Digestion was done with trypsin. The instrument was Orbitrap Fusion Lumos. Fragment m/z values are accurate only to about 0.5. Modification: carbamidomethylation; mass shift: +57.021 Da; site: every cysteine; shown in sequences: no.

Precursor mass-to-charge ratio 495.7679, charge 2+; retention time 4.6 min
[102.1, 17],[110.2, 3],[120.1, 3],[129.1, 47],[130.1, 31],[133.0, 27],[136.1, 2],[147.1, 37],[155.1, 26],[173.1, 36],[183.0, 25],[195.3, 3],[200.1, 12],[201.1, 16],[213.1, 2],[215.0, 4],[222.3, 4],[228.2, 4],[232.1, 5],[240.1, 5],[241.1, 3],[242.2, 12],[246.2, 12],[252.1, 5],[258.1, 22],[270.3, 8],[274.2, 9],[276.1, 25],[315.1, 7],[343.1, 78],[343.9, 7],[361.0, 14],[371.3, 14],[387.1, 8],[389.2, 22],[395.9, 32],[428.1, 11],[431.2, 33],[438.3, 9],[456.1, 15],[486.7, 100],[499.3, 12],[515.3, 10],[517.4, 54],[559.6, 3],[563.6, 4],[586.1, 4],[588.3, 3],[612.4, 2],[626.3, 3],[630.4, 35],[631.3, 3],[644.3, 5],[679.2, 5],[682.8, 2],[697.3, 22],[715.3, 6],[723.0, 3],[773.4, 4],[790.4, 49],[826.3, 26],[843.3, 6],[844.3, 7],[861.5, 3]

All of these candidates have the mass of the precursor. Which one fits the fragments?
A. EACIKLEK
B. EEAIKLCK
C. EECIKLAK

A - EACIKLEK.

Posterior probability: 99%
Assignments: 486.7 -> precursor-H2O(2+), 343.1 -> b3-H2O, 517.4 -> y4, 790.4 -> y6, 129.1 -> y1-H2O, 147.1 -> y1, 173.1 -> a2, 630.4 -> y5, 431.2 -> y7(2+), 395.9 -> y6(2+), 826.3 -> b7-H2O, 276.1 -> y2, 183.0 -> b2-H2O, 389.2 -> y3, 697.3 -> b6-H2O, 258.1 -> y2-H2O, 102.1 -> a1, 201.1 -> b2, 456.1 -> b4-H2O, 371.3 -> y3-H2O, 361.0 -> b3, 499.3 -> y4-H2O, 715.3 -> b6, 773.4 -> y6-NH3, 631.3 -> y5 iso1, 861.5 -> y7, 612.4 -> y5-H2O